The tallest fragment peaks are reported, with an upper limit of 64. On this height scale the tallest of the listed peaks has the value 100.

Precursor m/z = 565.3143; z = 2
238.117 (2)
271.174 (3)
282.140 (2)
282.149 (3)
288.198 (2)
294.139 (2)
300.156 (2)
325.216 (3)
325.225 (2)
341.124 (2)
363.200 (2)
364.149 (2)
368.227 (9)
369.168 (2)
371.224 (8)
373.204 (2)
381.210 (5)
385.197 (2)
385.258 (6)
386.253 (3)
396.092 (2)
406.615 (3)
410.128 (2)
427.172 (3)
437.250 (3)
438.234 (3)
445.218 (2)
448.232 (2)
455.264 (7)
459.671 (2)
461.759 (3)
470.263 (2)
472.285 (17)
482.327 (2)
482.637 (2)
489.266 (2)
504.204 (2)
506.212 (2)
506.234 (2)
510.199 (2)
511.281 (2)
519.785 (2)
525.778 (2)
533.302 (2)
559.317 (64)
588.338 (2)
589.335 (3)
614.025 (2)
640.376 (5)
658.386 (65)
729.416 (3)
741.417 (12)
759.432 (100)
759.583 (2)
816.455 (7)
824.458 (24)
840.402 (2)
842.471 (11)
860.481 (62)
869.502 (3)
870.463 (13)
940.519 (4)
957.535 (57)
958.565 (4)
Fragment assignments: 271.174 (y2-NH3), 288.198 (y2), 300.156 (TPT internal), 368.227 (y3-NH3), 385.258 (y3), 455.264 (y4-NH3), 470.263 (y9-H2O^2+), 472.285 (y4), 559.317 (y5), 640.376 (y6-H2O), 658.386 (y6), 741.417 (y7-H2O), 759.432 (y7), 842.471 (y8-H2O), 860.481 (y8), 957.535 (y9)
Peptide matches:
  ATPTTVSSPLR - 99%
PTMs: none
Monoisotopic mass: 1128.6139 Da
Mass error: +0.1 ppm
Share of listed intensity explained: 73%
Bonds covered: 8 of 10
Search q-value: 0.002
Source protein: Inter-alpha-trypsin inhibitor heavy chain H3-like (LOC110528433, A0A8C7NZF6)
Protein positions: 678-688
Measured neutral mass: 1128.614 Da
Stretches of unproven order: A1-T2, L10-R11

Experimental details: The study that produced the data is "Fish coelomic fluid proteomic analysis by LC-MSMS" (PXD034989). Digestion: trypsin. MS instrument: timsTOF Pro.